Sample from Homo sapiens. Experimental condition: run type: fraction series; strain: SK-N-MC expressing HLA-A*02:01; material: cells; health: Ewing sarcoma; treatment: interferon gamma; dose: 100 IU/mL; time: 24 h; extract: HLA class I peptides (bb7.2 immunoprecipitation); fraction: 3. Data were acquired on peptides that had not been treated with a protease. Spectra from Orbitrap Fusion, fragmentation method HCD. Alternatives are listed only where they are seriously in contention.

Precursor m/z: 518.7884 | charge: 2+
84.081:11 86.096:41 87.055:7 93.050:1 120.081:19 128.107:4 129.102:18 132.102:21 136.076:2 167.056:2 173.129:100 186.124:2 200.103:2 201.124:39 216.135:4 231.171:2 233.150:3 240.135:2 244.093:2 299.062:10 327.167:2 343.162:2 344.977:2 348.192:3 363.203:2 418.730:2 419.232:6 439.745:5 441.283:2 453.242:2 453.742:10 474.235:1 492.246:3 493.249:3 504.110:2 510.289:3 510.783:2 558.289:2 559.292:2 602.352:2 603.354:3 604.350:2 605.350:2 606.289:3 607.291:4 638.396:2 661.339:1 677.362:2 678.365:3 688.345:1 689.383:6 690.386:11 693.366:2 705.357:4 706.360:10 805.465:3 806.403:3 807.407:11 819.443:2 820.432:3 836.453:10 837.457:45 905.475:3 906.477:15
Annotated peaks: immonium K-NH3 = 84.081 | immonium L/I = 86.096 | immonium N = 87.055 | immonium F = 120.081 | y1 = 132.102 | a2 = 173.129 | b2 = 201.124 | int(SK) = 216.135 | y2 = 231.171 | int(EN) = 244.093 | int(ENV) = 343.162 | b3 = 348.192 | int(FSK) = 363.203 | y7++ = 418.730 | b8++ = 453.242 | int(FSKE) = 492.246 | y5 = 602.352 | y6 = 689.383 | b7 = 806.403 | y7 = 836.453 | b8 = 905.475
Candidates:
* SLFSKENVL	99%
Elemental formula: C47H77N11O15
Precursor mass error: +2.1 ppm
Bonds covered: 5 of 8
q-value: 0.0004
Organism: Homo sapiens